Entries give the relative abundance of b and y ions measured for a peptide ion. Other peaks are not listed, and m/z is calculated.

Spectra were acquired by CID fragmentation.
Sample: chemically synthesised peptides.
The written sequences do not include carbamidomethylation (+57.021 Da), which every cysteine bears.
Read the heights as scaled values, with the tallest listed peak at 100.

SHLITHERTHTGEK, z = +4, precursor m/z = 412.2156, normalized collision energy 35
m/z: 147.113 rel_int: 5 id: y1 | m/z: 167.092 rel_int: 2 id: y3++ | m/z: 217.616 rel_int: 2 id: y4++ | m/z: 224.782 rel_int: 36 id: y6+++ | m/z: 225.098 rel_int: 36 id: b2 |
m/z: 226.137 rel_int: 4 id: b4++ | m/z: 276.155 rel_int: 1 id: y2 | m/z: 276.661 rel_int: 2 id: b5++ | m/z: 276.816 rel_int: 2 id: y7+++ | m/z: 286.145 rel_int: 1 id: y5++ |
m/z: 319.830 rel_int: 1 id: y8+++ | m/z: 325.510 rel_int: 1 id: b8+++ | m/z: 333.177 rel_int: 4 id: y3 | m/z: 336.669 rel_int: 1 id: y6++ | m/z: 338.182 rel_int: 9 id: b3 |
m/z: 345.190 rel_int: 4 id: b6++ | m/z: 365.516 rel_int: 8 id: y9+++ | m/z: 399.199 rel_int: 38 id: y10+++ | m/z: 404.879 rel_int: 10 id: b10+++ | m/z: 414.720 rel_int: 1 id: y7++ |
m/z: 434.225 rel_int: 5 id: y4 | m/z: 436.893 rel_int: 14 id: y11+++ | m/z: 438.562 rel_int: 1 id: b11+++ | m/z: 451.266 rel_int: 6 id: b4 | m/z: 457.569 rel_int: 6 id: b12+++ |
m/z: 474.588 rel_int: 100 id: y12+++ | m/z: 479.241 rel_int: 21 id: y8++ | m/z: 487.762 rel_int: 1 id: b8++ | m/z: 500.583 rel_int: 63 id: b13+++ | m/z: 547.771 rel_int: 11 id: y9++ |
m/z: 552.314 rel_int: 3 id: b5 | m/z: 571.283 rel_int: 1 id: y5 | m/z: 598.294 rel_int: 36 id: y10++ | m/z: 606.815 rel_int: 4 id: b10++ | m/z: 657.339 rel_int: 1 id: b11++ |
m/z: 672.331 rel_int: 1 id: y6 | m/z: 689.373 rel_int: 1 id: b6 | m/z: 818.416 rel_int: 1 id: b7 | m/z: 828.432 rel_int: 1 id: y7 | m/z: 957.475 rel_int: 1 id: y8

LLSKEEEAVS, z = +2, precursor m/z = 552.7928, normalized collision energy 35
m/z: 205.118 rel_int: 2 id: y2 | m/z: 227.175 rel_int: 5 id: b2 | m/z: 276.155 rel_int: 1 id: y3 | m/z: 314.207 rel_int: 1 id: b3 | m/z: 396.193 rel_int: 1 id: y7++ |
m/z: 405.198 rel_int: 1 id: y4 | m/z: 415.219 rel_int: 1 id: b7++ | m/z: 442.302 rel_int: 3 id: b4 | m/z: 450.737 rel_int: 16 id: b8++ | m/z: 496.251 rel_int: 1 id: y9++ |
m/z: 500.271 rel_int: 100 id: b9++ | m/z: 534.241 rel_int: 1 id: y5 | m/z: 571.345 rel_int: 1 id: b5 | m/z: 663.283 rel_int: 1 id: y6 | m/z: 700.388 rel_int: 2 id: b6 |
m/z: 791.378 rel_int: 1 id: y7 | m/z: 829.430 rel_int: 3 id: b7 | m/z: 878.410 rel_int: 12 id: y8 | m/z: 900.467 rel_int: 27 id: b8 | m/z: 991.494 rel_int: 1 id: y9 |
m/z: 999.536 rel_int: 3 id: b9

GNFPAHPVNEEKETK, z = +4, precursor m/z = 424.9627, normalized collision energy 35
m/z: 147.113 rel_int: 1 id: y1 | m/z: 169.104 rel_int: 1 id: y4+++ | m/z: 172.072 rel_int: 8 id: b2 | m/z: 189.105 rel_int: 1 id: y3++ | m/z: 212.118 rel_int: 1 id: y5+++ |
m/z: 248.160 rel_int: 3 id: y2 | m/z: 253.153 rel_int: 1 id: y4++ | m/z: 293.147 rel_int: 1 id: y7+++ | m/z: 312.648 rel_int: 1 id: b6++ | m/z: 317.674 rel_int: 2 id: y5++ |
m/z: 319.140 rel_int: 5 id: b3 | m/z: 358.521 rel_int: 3 id: y9+++ | m/z: 361.174 rel_int: 2 id: b7++ | m/z: 377.203 rel_int: 1 id: y3 | m/z: 382.195 rel_int: 6 id: y6++ |
m/z: 404.207 rel_int: 3 id: y10+++ | m/z: 410.709 rel_int: 4 id: b8++ | m/z: 416.193 rel_int: 17 id: b4 | m/z: 427.886 rel_int: 1 id: y11+++ | m/z: 439.217 rel_int: 1 id: y7++ |
m/z: 460.237 rel_int: 62 id: y12+++ | m/z: 483.897 rel_int: 1 id: b13+++ | m/z: 487.230 rel_int: 1 id: b5 | m/z: 488.751 rel_int: 1 id: y8++ | m/z: 505.298 rel_int: 1 id: y4 |
m/z: 509.260 rel_int: 100 id: y13+++ | m/z: 517.579 rel_int: 1 id: b14+++ | m/z: 532.251 rel_int: 1 id: b10++ | m/z: 537.277 rel_int: 7 id: y9++ | m/z: 547.274 rel_int: 1 id: y14+++ |
m/z: 624.289 rel_int: 1 id: b6 | m/z: 634.341 rel_int: 1 id: y5 | m/z: 689.852 rel_int: 1 id: y12++ | m/z: 721.342 rel_int: 1 id: b7 | m/z: 725.341 rel_int: 1 id: b13++ |
m/z: 763.383 rel_int: 1 id: y6 | m/z: 763.386 rel_int: 1 id: y13++ | m/z: 877.426 rel_int: 1 id: y7 | m/z: 976.495 rel_int: 1 id: y8

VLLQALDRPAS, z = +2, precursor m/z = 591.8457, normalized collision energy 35
m/z: 177.087 rel_int: 1 id: y2 | m/z: 213.160 rel_int: 16 id: b2 | m/z: 273.138 rel_int: 1 id: y5++ | m/z: 274.140 rel_int: 32 id: y3 | m/z: 326.244 rel_int: 11 id: b3 |
m/z: 329.680 rel_int: 1 id: y6++ | m/z: 365.198 rel_int: 1 id: y7++ | m/z: 429.227 rel_int: 4 id: y8++ | m/z: 430.241 rel_int: 29 id: y4 | m/z: 454.302 rel_int: 13 id: b4 |
m/z: 455.279 rel_int: 10 id: b8++ | m/z: 485.769 rel_int: 62 id: y9++ | m/z: 503.806 rel_int: 8 id: b9++ | m/z: 525.340 rel_int: 35 id: b5 | m/z: 539.324 rel_int: 60 id: b10++ |
m/z: 542.311 rel_int: 4 id: y10++ | m/z: 545.268 rel_int: 55 id: y5 | m/z: 638.424 rel_int: 27 id: b6 | m/z: 658.352 rel_int: 57 id: y6 | m/z: 729.389 rel_int: 61 id: y7 |
m/z: 753.451 rel_int: 20 id: b7 | m/z: 857.448 rel_int: 40 id: y8 | m/z: 909.552 rel_int: 100 id: b8 | m/z: 970.532 rel_int: 28 id: y9 | m/z: 1006.604 rel_int: 1 id: b9 |
m/z: 1077.641 rel_int: 1 id: b10 | m/z: 1083.616 rel_int: 1 id: y10

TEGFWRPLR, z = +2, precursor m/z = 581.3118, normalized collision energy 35
m/z: 175.119 rel_int: 4 id: y1 | m/z: 231.098 rel_int: 4 id: b2 | m/z: 271.182 rel_int: 1 id: y4++ | m/z: 288.119 rel_int: 4 id: b3 | m/z: 288.203 rel_int: 4 id: y2 |
m/z: 364.222 rel_int: 2 id: y5++ | m/z: 385.256 rel_int: 14 id: y3 | m/z: 389.188 rel_int: 1 id: b6++ | m/z: 435.187 rel_int: 2 id: b4 | m/z: 437.714 rel_int: 1 id: b7++ |
m/z: 437.756 rel_int: 1 id: y6++ | m/z: 466.267 rel_int: 100 id: y7++ | m/z: 494.256 rel_int: 1 id: b8++ | m/z: 530.788 rel_int: 3 id: y8++ | m/z: 541.357 rel_int: 5 id: y4 |
m/z: 621.267 rel_int: 1 id: b5 | m/z: 727.436 rel_int: 1 id: y5 | m/z: 777.368 rel_int: 9 id: b6 | m/z: 874.421 rel_int: 1 id: b7 | m/z: 874.505 rel_int: 1 id: y6 |
m/z: 931.526 rel_int: 1 id: y7 | m/z: 987.505 rel_int: 13 id: b8 | m/z: 1060.569 rel_int: 1 id: y8

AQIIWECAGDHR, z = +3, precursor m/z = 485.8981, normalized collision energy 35
m/z: 156.593 rel_int: 1 id: y2++ | m/z: 175.119 rel_int: 1 id: y1 | m/z: 200.103 rel_int: 14 id: b2 | m/z: 278.135 rel_int: 1 id: y5++ | m/z: 312.178 rel_int: 2 id: y2 |
m/z: 313.187 rel_int: 6 id: b3 | m/z: 358.151 rel_int: 1 id: y6++ | m/z: 422.672 rel_int: 2 id: y7++ | m/z: 426.271 rel_int: 3 id: b4 | m/z: 427.205 rel_int: 1 id: y3 |
m/z: 484.226 rel_int: 1 id: y4 | m/z: 515.712 rel_int: 13 id: y8++ | m/z: 555.263 rel_int: 1 id: y5 | m/z: 572.254 rel_int: 28 id: y9++ | m/z: 612.350 rel_int: 1 id: b5 |
m/z: 628.796 rel_int: 100 id: y10++ | m/z: 641.288 rel_int: 1 id: b11++ | m/z: 692.825 rel_int: 1 id: y11++ | m/z: 715.294 rel_int: 1 id: y6 | m/z: 741.393 rel_int: 1 id: b6 |
m/z: 844.337 rel_int: 1 id: y7 | m/z: 901.424 rel_int: 1 id: b7 | m/z: 972.461 rel_int: 1 id: b8 | m/z: 1030.416 rel_int: 1 id: y8 | m/z: 1144.509 rel_int: 1 id: b10

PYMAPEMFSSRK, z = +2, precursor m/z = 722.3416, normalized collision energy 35
m/z: 261.123 rel_int: 20 id: b2 | m/z: 303.214 rel_int: 1 id: y2 | m/z: 378.197 rel_int: 1 id: y6++ | m/z: 390.246 rel_int: 2 id: y3 | m/z: 392.164 rel_int: 23 id: b3 |
m/z: 463.201 rel_int: 21 id: b4 | m/z: 477.278 rel_int: 6 id: y4 | m/z: 491.245 rel_int: 8 id: y8++ | m/z: 526.763 rel_int: 4 id: y9++ | m/z: 560.254 rel_int: 2 id: b5 |
m/z: 592.284 rel_int: 20 id: y10++ | m/z: 624.346 rel_int: 6 id: y5 | m/z: 649.289 rel_int: 7 id: b11++ | m/z: 673.815 rel_int: 12 id: y11++ | m/z: 689.296 rel_int: 4 id: b6 |
m/z: 755.387 rel_int: 8 id: y6 | m/z: 820.337 rel_int: 2 id: b7 | m/z: 884.429 rel_int: 4 id: y7 | m/z: 967.405 rel_int: 3 id: b8 | m/z: 981.482 rel_int: 100 id: y8 |
m/z: 1052.519 rel_int: 28 id: y9 | m/z: 1054.437 rel_int: 1 id: b9 | m/z: 1141.469 rel_int: 1 id: b10 | m/z: 1183.560 rel_int: 19 id: y10 | m/z: 1297.570 rel_int: 2 id: b11 |
m/z: 1346.623 rel_int: 1 id: y11

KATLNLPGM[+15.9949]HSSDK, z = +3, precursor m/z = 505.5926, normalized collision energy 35
m/z: 147.113 rel_int: 2 id: y1 | m/z: 175.090 rel_int: 1 id: y3++ | m/z: 200.139 rel_int: 5 id: b2 | m/z: 218.606 rel_int: 1 id: y4++ | m/z: 262.140 rel_int: 3 id: y2 |
m/z: 264.661 rel_int: 2 id: b5++ | m/z: 287.135 rel_int: 4 id: y5++ | m/z: 301.187 rel_int: 2 id: b3 | m/z: 321.203 rel_int: 1 id: b6++ | m/z: 349.172 rel_int: 4 id: y3 |
m/z: 389.163 rel_int: 2 id: y7++ | m/z: 398.240 rel_int: 3 id: b8++ | m/z: 414.271 rel_int: 6 id: b4 | m/z: 436.204 rel_int: 10 id: y4 | m/z: 437.690 rel_int: 100 id: y8++ |
m/z: 494.232 rel_int: 56 id: y9++ | m/z: 528.314 rel_int: 17 id: b5 | m/z: 540.287 rel_int: 8 id: b10++ | m/z: 551.253 rel_int: 6 id: y10++ | m/z: 573.263 rel_int: 13 id: y5 |
m/z: 583.803 rel_int: 6 id: b11++ | m/z: 607.795 rel_int: 8 id: y11++ | m/z: 627.319 rel_int: 6 id: b12++ | m/z: 641.398 rel_int: 31 id: b6 | m/z: 658.319 rel_int: 67 id: y12++ |
m/z: 684.832 rel_int: 62 id: b13++ | m/z: 693.838 rel_int: 99 id: y13++ | m/z: 720.298 rel_int: 3 id: y6 | m/z: 738.451 rel_int: 1 id: b7 | m/z: 777.320 rel_int: 12 id: y7 |
m/z: 795.472 rel_int: 3 id: b8 | m/z: 874.372 rel_int: 54 id: y8 | m/z: 942.508 rel_int: 2 id: b9 | m/z: 987.456 rel_int: 3 id: y9 | m/z: 1079.567 rel_int: 1 id: b10 |
m/z: 1101.499 rel_int: 1 id: y10 | m/z: 1214.583 rel_int: 1 id: y11

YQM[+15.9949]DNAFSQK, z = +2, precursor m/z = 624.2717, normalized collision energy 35
m/z: 275.171 rel_int: 13 id: y2 | m/z: 292.129 rel_int: 26 id: b2 | m/z: 362.203 rel_int: 25 id: y3 | m/z: 439.165 rel_int: 6 id: b3 | m/z: 478.711 rel_int: 2 id: y8++ |
m/z: 509.272 rel_int: 18 id: y4 | m/z: 542.740 rel_int: 15 id: y9++ | m/z: 554.192 rel_int: 7 id: b4 | m/z: 580.309 rel_int: 10 id: y5 | m/z: 668.234 rel_int: 3 id: b5 |
m/z: 694.352 rel_int: 17 id: y6 | m/z: 739.272 rel_int: 6 id: b6 | m/z: 809.379 rel_int: 27 id: y7 | m/z: 886.340 rel_int: 8 id: b7 | m/z: 956.414 rel_int: 100 id: y8 |
m/z: 973.372 rel_int: 3 id: b8 | m/z: 1084.473 rel_int: 2 id: y9 | m/z: 1101.431 rel_int: 5 id: b9

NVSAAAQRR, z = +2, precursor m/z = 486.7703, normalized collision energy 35
m/z: 175.119 rel_int: 100 id: y1 | m/z: 214.119 rel_int: 83 id: b2 | m/z: 265.662 rel_int: 11 id: y4++ | m/z: 301.151 rel_int: 31 id: b3 | m/z: 301.180 rel_int: 31 id: y5++ |
m/z: 331.220 rel_int: 12 id: y2 | m/z: 336.699 rel_int: 27 id: y6++ | m/z: 372.188 rel_int: 18 id: b4 | m/z: 380.215 rel_int: 70 id: y7++ | m/z: 429.749 rel_int: 48 id: y8++ |
m/z: 443.225 rel_int: 29 id: b5 | m/z: 459.279 rel_int: 86 id: y3 | m/z: 514.262 rel_int: 21 id: b6 | m/z: 530.316 rel_int: 25 id: y4 | m/z: 601.353 rel_int: 29 id: y5 |
m/z: 642.321 rel_int: 12 id: b7 | m/z: 672.390 rel_int: 20 id: y6 | m/z: 759.422 rel_int: 46 id: y7 | m/z: 798.422 rel_int: 87 id: b8 | m/z: 858.490 rel_int: 1 id: y8

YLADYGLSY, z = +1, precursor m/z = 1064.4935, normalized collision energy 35
m/z: 348.192 rel_int: 1 id: b3 | m/z: 382.197 rel_int: 1 id: y3 | m/z: 439.219 rel_int: 1 id: y4 | m/z: 463.219 rel_int: 7 id: b4 | m/z: 602.282 rel_int: 14 id: y5 |
m/z: 626.282 rel_int: 16 id: b5 | m/z: 683.304 rel_int: 25 id: b6 | m/z: 717.309 rel_int: 7 id: y6 | m/z: 788.346 rel_int: 10 id: y7 | m/z: 796.388 rel_int: 100 id: b7 |
m/z: 883.420 rel_int: 83 id: b8 | m/z: 901.430 rel_int: 3 id: y8

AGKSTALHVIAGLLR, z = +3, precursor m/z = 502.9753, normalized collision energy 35
m/z: 175.119 rel_int: 2 id: y1 | m/z: 201.147 rel_int: 1 id: y3++ | m/z: 223.124 rel_int: 1 id: b5++ | m/z: 229.658 rel_int: 1 id: y4++ | m/z: 257.161 rel_int: 3 id: b3 |
m/z: 258.642 rel_int: 1 id: b6++ | m/z: 265.176 rel_int: 1 id: y5++ | m/z: 288.203 rel_int: 2 id: y2 | m/z: 315.184 rel_int: 1 id: b7++ | m/z: 344.193 rel_int: 4 id: b4 |
m/z: 401.287 rel_int: 3 id: y3 | m/z: 445.241 rel_int: 3 id: b5 | m/z: 458.309 rel_int: 39 id: y4 | m/z: 489.790 rel_int: 5 id: b10++ | m/z: 496.324 rel_int: 1 id: y9++ |
m/z: 516.278 rel_int: 5 id: b6 | m/z: 529.346 rel_int: 65 id: y5 | m/z: 531.843 rel_int: 5 id: y10++ | m/z: 553.819 rel_int: 2 id: b12++ | m/z: 610.362 rel_int: 7 id: b13++ |
m/z: 625.883 rel_int: 40 id: y12++ | m/z: 629.362 rel_int: 31 id: b7 | m/z: 642.430 rel_int: 100 id: y6 | m/z: 666.904 rel_int: 4 id: b14++ | m/z: 689.930 rel_int: 4 id: y13++ |
m/z: 718.441 rel_int: 4 id: y14++ | m/z: 741.498 rel_int: 45 id: y7 | m/z: 766.421 rel_int: 10 id: b8 | m/z: 865.489 rel_int: 2 id: b9 | m/z: 878.557 rel_int: 4 id: y8 |
m/z: 978.573 rel_int: 1 id: b10 | m/z: 991.641 rel_int: 1 id: y9 | m/z: 1049.610 rel_int: 1 id: b11 | m/z: 1062.678 rel_int: 1 id: y10 | m/z: 1106.632 rel_int: 1 id: b12 |
m/z: 1163.726 rel_int: 1 id: y11 | m/z: 1219.716 rel_int: 1 id: b13